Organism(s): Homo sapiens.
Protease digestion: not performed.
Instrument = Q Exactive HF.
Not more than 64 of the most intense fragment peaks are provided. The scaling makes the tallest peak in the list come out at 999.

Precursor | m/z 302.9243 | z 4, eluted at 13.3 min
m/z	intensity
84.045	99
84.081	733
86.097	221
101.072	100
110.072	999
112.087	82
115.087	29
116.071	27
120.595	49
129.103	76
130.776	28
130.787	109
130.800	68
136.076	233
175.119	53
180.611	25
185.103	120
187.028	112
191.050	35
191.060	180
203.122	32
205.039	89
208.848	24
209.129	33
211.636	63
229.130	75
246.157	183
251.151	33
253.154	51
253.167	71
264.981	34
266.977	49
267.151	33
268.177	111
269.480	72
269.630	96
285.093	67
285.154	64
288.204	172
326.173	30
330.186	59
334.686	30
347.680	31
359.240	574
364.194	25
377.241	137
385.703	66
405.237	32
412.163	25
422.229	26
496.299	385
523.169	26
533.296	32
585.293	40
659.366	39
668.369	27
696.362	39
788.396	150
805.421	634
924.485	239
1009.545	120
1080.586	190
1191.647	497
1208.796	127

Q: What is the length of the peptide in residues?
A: Residue count: 9.

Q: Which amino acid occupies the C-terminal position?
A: Alanine [A].

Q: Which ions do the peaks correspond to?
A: [(246.16, "y2"), (359.24, "y3"), (496.30, "y4"), (659.37, "y5"), (330.19, "y5(2+)"), (924.49, "y7"), (1080.59, "y8"), (211.64, "b3(2+)"), (229.13, "y2-17"), (385.70, "y6-17(2+)"), (268.18, "b2-17"), (405.24, "b3-17"), (203.12, "b3-17(2+)"), (533.30, "b4-17"), (267.15, "b4-17(2+)"), (696.36, "b5-17"), (251.15, "HI internal"), (422.23, "RHQ internal"), (585.29, "RHQY internal"), (84.05, "imm Q-17"), (84.08, "imm K-17"), (86.10, "imm L/I"), (101.07, "imm Q"), (110.07, "imm H"), (112.09, "imm R-17"), (136.08, "imm Y")]

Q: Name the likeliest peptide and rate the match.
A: {"KRHQYHIRA": "99%"}

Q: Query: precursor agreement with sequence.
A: Using the theoretical m/z of 302.9244, one obtains an error of -0.5 ppm.

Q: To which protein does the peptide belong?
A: Glutamine synthetase (GLUL, P15104), residues 279 to 287.

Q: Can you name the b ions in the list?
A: b3.